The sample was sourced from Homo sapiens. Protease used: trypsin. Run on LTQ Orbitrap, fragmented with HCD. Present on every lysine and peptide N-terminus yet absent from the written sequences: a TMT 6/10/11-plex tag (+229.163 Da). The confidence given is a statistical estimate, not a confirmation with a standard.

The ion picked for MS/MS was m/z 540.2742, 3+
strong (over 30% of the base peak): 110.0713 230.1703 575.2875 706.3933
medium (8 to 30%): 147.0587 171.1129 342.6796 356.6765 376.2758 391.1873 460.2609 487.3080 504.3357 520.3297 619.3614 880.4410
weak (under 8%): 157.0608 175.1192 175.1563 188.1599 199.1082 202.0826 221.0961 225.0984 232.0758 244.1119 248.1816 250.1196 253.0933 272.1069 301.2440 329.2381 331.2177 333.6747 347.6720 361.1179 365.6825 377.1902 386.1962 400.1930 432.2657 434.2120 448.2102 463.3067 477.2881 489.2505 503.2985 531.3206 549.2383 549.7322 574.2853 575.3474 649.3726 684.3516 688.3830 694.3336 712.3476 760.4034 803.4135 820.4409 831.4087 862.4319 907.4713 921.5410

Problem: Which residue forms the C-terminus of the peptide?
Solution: Lysine (K)

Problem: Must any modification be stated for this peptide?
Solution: No modifications to list.

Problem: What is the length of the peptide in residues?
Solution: Its length is 10 residues.

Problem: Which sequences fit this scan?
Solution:
* TEDHSNSDQK [99%]

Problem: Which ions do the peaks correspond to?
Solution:
y1 376.2758
y2 504.3357
y3 619.3614
y4 706.3933
y5 820.4409
y6 907.4713
b1 331.2177
b2 460.2609
b3 575.2875
b4 712.3476
b4²⁺ 356.6765
b5²⁺ 400.1930
y2-NH3 487.3080
y4-H2O 688.3830
y5-NH3 803.4135
b4-H2O 694.3336
b4-H2O²⁺ 347.6720
b5-H2O²⁺ 391.1873
b6-H2O²⁺ 448.2102
b8-H2O²⁺ 549.2383
b8-NH3²⁺ 549.7322
a2 432.2657
a4 684.3516
internal SN 202.0826
internal HS 225.0984
internal DH 253.0933
H immonium 110.0713
whole tag 230.1703

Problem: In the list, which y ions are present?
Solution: y1, y2, y3, y4, y5 and y6.

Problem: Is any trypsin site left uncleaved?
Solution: No missed cleavages.

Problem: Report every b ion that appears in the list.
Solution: b1, b2, b3, b4 and b5.

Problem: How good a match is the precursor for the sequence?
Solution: Theoretical m/z 540.2740; mass error +0.5 ppm.